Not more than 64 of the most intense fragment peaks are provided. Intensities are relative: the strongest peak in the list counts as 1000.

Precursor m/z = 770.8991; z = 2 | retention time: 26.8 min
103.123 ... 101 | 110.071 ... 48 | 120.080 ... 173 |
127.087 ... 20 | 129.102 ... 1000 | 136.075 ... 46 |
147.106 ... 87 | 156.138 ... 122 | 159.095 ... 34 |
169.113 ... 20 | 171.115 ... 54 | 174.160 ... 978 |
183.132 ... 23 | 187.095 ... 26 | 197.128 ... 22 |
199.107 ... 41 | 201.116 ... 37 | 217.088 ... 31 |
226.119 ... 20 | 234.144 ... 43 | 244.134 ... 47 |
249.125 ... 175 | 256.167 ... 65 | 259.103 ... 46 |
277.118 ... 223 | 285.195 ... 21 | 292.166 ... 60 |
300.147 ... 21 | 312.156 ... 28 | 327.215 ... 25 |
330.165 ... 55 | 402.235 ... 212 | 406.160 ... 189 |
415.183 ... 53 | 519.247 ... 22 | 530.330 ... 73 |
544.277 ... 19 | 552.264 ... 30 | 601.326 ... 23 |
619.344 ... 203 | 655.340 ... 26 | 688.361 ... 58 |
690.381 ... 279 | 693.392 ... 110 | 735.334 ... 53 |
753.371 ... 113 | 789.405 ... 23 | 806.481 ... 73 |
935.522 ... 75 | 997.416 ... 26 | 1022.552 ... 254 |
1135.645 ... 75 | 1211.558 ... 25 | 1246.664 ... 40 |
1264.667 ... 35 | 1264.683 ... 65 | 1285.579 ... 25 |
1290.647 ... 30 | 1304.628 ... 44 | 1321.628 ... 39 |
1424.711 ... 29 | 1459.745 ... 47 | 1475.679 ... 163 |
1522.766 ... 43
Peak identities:
| m/z | ion |
|---|---|
| 120.080 | immonium F |
| 129.102 | y1-H2O |
| 136.075 | immonium Y |
| 234.144 | y2 |
| 249.125 | a2 |
| 259.103 | b2-H2O |
| 277.118 | b2 |
| 312.156 | internal ELS-H2O |
| 330.165 | internal ELS |
| 402.235 | y4 |
| 406.160 | b3 |
| 519.247 | b4 |
| 530.330 | y5 |
| 688.361 | y12-H2O++ |
| 693.392 | y6 |
| 806.481 | y7 |
| 935.522 | y8 |
| 1022.552 | y9 |
| 1135.645 | y10 |
| 1246.664 | y11-H2O |
| 1264.683 | y11 |
Interpretation: FEELSEIYKPASK
Match probability: 0.99
PTMs: none; Chemical formula: C71H109N15O23; Calculated mass: 1539.7821 Da; Backbone bonds with an ion: 9 of 12; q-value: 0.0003; Neutral mass: 1539.784 Da

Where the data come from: Cleaved with trypsin.